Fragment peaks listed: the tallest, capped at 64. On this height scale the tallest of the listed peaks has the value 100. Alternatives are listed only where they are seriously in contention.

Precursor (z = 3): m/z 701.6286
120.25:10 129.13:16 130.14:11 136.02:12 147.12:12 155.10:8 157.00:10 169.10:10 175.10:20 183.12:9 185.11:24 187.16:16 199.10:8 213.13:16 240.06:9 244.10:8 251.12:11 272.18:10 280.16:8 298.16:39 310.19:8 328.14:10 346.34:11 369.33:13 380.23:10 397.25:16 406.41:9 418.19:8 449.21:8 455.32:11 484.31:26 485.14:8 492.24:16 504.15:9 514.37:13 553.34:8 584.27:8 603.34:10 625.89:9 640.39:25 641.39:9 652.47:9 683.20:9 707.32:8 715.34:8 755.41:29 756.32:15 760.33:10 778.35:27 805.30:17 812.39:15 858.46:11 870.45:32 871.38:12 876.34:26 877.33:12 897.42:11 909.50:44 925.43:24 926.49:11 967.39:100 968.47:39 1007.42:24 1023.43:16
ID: LHES(ph)EEAFIPDDSSQYR
Posterior probability: 0.99
Other contenders: none found
Chemical formula: C87H128N23O36P
Explained intensity: 50%
Organism: Mus musculus
Measured neutral mass: 2101.864 Da
Peaks accounted for:
imm F: 120.25
imm Y: 136.02
y_1+: 175.10
b_2+: 251.12
b_3+: 380.23
b_4-H3PO4+ or y_3-NH3+: 449.21
y_8++: 484.31
y_4+: 553.34
b_11-H3PO4++: 625.89
y_5+: 640.39
y_5+ 13C: 641.39
b_6-H3PO4+: 707.32
y_6+: 755.41
y_6+ 13C: 756.32
b_7-H3PO4+: 778.35
b_6+: 805.30
y_7+: 870.45
y_7+ 13C: 871.38
b_7+: 876.34
b_7+ 13C: 877.33
b_8-H3PO4+: 925.43
b_8-H3PO4+ 13C: 926.49
y_8+: 967.39
y_8+ 13C: 968.47
b_8+: 1023.43

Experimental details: The sample was obtained from Mus musculus. Tandem mass spectra were obtained on Orbitrap Fusion Lumos. The fragment scans are low resolution (about ±0.5 m/z).